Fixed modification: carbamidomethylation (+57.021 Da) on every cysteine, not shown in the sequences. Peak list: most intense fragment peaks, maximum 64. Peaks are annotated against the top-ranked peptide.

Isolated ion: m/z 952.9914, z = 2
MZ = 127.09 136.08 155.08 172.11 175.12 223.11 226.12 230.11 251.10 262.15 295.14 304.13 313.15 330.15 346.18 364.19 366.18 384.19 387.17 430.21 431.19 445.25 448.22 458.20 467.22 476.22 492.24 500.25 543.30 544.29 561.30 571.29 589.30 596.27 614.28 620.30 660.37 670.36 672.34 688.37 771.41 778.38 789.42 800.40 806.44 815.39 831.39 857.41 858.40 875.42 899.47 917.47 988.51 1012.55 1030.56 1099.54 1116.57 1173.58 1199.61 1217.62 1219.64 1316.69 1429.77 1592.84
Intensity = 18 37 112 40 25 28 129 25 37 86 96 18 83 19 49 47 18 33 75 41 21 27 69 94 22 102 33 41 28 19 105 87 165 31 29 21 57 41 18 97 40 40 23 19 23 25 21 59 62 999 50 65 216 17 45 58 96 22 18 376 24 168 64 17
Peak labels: y8 (875.42) | y11 (1217.62) | y9 (988.51) | y12 (1316.69) | b6 (589.30) | b3 (226.12) | b2 (155.08) | a6 (561.30) | b5 (476.22) | b7 (688.37) | b4-H2O (295.14) | y10 (1116.57) | b5-H2O (458.20) | b6-H2O (571.29) | y2 (262.15) | b4 (313.15) | a5 (448.22) | b9 (917.47) | y13 (1429.77) | y8-NH3 (858.40) | y8-H2O (857.41) | y10-NH3 (1099.54) | a7 (660.37) | b9-H2O (899.47) | internal SYL-H2O (346.18) | internal SYL (364.19) | b10 (1030.56) | b7-H2O (670.36) | b8-H2O (771.41) | y7 (778.38) | internal SY (251.10) | Imm-Y (136.08) | y4 (492.24) | internal PGTQ (384.19) | internal PGTQTE (614.28) | internal SY-CO (223.11) | y1 (175.12) | internal TQ (230.11) | b8 (789.42) | y5 (620.30) | a2 (127.09) | y11-H2O (1199.61) | b10-H2O (1012.55) | y14 (1592.84)
Best candidate: PGASYLVTQIPGTQTESR
Assignment confidence: 99%
Next best: none found
Modified residues: none
Error: +2.3 ppm
Matched intensity: 88%
Cleavages seen: 14 of 17
Protein match: Rho guanine nucleotide exchange factor 35 (ARHGEF35, A5YM69)
Protein positions: 423-440
Precursor neutral mass: 1903.968 Da
Order not shown by the fragments: P1-G2, G12-T13, T15-E16

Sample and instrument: The specimen is from Homo sapiens. For these spectra the fragmentation method was HCD.